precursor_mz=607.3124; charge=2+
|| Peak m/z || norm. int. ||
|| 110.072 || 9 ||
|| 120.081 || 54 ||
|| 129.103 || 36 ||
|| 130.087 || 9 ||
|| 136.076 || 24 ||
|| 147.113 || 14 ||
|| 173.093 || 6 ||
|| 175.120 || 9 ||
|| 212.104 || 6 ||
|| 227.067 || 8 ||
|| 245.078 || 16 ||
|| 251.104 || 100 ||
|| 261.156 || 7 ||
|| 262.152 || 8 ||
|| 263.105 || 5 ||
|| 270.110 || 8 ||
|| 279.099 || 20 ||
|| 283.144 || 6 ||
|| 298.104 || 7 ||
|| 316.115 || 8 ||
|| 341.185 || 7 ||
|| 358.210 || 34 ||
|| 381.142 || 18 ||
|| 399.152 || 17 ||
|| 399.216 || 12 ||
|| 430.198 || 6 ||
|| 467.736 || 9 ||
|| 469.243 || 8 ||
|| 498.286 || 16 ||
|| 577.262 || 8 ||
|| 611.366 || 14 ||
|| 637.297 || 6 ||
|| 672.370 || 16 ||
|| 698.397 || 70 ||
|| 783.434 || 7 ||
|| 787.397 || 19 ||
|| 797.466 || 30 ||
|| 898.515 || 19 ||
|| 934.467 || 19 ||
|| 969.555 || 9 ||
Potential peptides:
* EDATVSIVHSR (weak)
* EDATVTVVHSR (weak)
The fragments do not clearly separate these candidates.
Measured neutral mass: 1212.610 Da
Matched peaks (best match): 110.072: immonium H | 173.093: internal-AT | 175.120: y1 | 227.067: b2-H2O | 245.078: b2 | 262.152: y2 | 298.104: b3-H2O | 316.115: b3 | 399.152: b4-H2O | 399.216: y3 | 467.736: b9-H2O++ | 498.286: y4 | 611.366: y5 | 698.397: y6 | 797.466: y7 | 898.515: y8 | 934.467: b9-H2O | 969.555: y9

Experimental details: Cleaved with trypsin. Fragmentation | HCD.